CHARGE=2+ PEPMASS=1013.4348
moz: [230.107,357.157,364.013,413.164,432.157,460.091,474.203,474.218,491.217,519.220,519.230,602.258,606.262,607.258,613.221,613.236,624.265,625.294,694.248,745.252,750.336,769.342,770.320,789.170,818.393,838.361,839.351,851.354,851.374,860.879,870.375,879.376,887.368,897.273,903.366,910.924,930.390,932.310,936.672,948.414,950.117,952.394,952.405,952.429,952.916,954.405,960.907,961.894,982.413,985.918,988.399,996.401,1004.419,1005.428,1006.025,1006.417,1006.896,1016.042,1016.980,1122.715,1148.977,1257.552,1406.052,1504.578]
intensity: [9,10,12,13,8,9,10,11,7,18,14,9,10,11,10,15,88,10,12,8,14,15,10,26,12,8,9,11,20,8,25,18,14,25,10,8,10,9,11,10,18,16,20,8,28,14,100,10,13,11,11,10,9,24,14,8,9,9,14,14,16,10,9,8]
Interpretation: GGYDGYRPSFSNTPNSGYS
Assignment confidence: very likely
Alternative assignments: none
Mods: none
Chemical formula: C88H120N24O32
Mass error: +2.5 ppm
Labelled peaks: y4 at 413.164, y6 at 624.265, y8 at 839.351, y12 at 1257.552, b6 at 613.221, b14++ at 750.336, b17++ at 879.376, b18++ at 960.907, y6-H2O at 606.262, b5-H2O at 432.157, b17-H2O++ at 870.375, b18-NH3++ at 952.394, p-H2O++ at 1004.419, int(PNSGY) at 519.220

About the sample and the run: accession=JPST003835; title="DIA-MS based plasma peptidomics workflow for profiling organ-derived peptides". Organism: Mus musculus. Sample details: material: kidney; extract: endogenous peptide extract. Digestion: none; peptides measured without protease treatment. Instrument used: timsTOF HT.